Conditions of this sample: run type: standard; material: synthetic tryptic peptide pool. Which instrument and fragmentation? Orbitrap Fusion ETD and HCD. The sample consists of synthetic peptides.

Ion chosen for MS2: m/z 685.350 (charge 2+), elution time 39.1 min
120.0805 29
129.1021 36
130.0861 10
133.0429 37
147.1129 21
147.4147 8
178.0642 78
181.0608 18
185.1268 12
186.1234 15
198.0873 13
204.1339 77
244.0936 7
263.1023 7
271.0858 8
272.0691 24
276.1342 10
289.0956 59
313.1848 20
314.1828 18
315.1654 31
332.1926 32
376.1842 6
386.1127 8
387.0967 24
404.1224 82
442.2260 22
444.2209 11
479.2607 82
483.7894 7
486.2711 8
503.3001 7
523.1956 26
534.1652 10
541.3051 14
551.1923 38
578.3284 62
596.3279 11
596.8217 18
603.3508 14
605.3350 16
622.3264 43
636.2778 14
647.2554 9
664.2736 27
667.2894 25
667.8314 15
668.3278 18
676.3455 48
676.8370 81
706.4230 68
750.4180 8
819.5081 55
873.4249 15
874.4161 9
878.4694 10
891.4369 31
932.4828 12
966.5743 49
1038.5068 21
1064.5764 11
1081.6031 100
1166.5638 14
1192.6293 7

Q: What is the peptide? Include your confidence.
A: C[+57.0215]QDFLKVFQGK
Assignment confidence: confident, 99%

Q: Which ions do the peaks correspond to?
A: immonium F = 120.08, y(1)-H2O = 129.10, y(1)-NH3 = 130.09, a(1) = 133.04, y(1) = 147.11, y(2)-H2O = 186.12, y(2) = 204.13, QD internal = 244.09, DF internal = 263.10, b(2)-H2O = 271.09, b(2)-NH3 = 272.07, FQ internal = 276.13, b(2) = 289.10, y(3)-H2O = 314.18, y(3)-NH3 = 315.17, y(3) = 332.19, DFL internal = 376.18, b(3)-H2O = 386.11, b(3)-NH3 = 387.10, b(3) = 404.12, y(4) = 479.26, y(8)²⁺ = 483.79, KVFQ internal = 503.30, a(4) = 523.20, b(4)-NH3 = 534.17, y(9)²⁺ = 541.31, b(4) = 551.19, y(5) = 578.33, y(10)-H2O²⁺ = 596.33, y(10)-NH3²⁺ = 596.82, y(10)²⁺ = 605.34, a(5) = 636.28, b(5) = 664.27, precursor-H2O²⁺ = 676.35, precursor-NH3²⁺ = 676.84, y(6) = 706.42, y(7) = 819.51, b(7)-H2O = 873.42, b(7)-NH3 = 874.42, b(7) = 891.44, y(8) = 966.57, b(8) = 1038.51, y(9)-NH3 = 1064.58, y(9) = 1081.60, b(9) = 1166.56, y(10)-NH3 = 1192.63